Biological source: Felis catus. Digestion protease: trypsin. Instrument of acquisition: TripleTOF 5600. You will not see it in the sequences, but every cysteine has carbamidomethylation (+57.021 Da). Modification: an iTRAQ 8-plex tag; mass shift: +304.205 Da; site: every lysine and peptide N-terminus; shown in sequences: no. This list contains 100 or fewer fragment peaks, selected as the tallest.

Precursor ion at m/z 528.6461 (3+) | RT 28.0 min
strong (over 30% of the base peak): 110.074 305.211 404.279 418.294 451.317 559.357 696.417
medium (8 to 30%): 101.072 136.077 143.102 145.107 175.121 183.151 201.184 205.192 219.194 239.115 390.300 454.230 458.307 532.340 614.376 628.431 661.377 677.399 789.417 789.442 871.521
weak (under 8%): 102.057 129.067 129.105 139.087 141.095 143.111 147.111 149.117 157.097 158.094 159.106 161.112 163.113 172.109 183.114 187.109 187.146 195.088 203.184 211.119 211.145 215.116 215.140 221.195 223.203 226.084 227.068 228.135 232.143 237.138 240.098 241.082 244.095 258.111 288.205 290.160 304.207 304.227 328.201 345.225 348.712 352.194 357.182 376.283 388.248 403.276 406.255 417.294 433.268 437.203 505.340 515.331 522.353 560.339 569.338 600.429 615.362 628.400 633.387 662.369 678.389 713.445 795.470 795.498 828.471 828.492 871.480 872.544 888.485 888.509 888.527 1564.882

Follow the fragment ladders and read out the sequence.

Precursor: m/z 528.6461; charge: 3+; neutral mass: 1582.916 Da.

We read the y series from the C-terminus, starting from water plus a proton (19.018):
y1 175.121: +156.103 = R
y2 232.143: +57.022 = G
y3 345.225: +113.082 = L/I
y4 458.307: +113.082 = L/I
y5 559.357: +101.050 = T
y6 696.417: +137.060 = H
From the end of the y ladder to the whole peptide (MH+): 887.51 = residues not identified by this step

b series | from N-terminus | start H+ (1.007):
b1 404.279: +403.272 = V with the terminal +304.21
b2 532.340: +128.061 = Q
b3 661.377: +129.037 = E
b4 789.442: +128.065 = Q
b5 888.509: +99.067 = V

VQEQVHTLLGR is the matched peptide, and its calculated mass is 1582.910 Da. The mass differences alone cannot distinguish L from I.

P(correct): 0.90
Marked peaks: 101.072 [imm Q]; 110.074 [imm H]; 158.094 [y(1)-NH3]; 175.121 [y(1)]; 215.116 [y(2)-NH3]; 232.143 [y(2)]; 305.211 [tag ion]; 328.201 [y(3)-NH3]; 345.225 [y(3)]; 348.712 [y(6)++]; 376.283 [a(1)]; 404.279 [b(1)]; 458.307 [y(4)]; 532.340 [b(2)]; 559.357 [y(5)]; 633.387 [a(3)]; 661.377 [b(3)]; 696.417 [y(6)]; 789.442 [b(4)]; 871.480 [b(5)-NH3]; 888.509 [b(5)]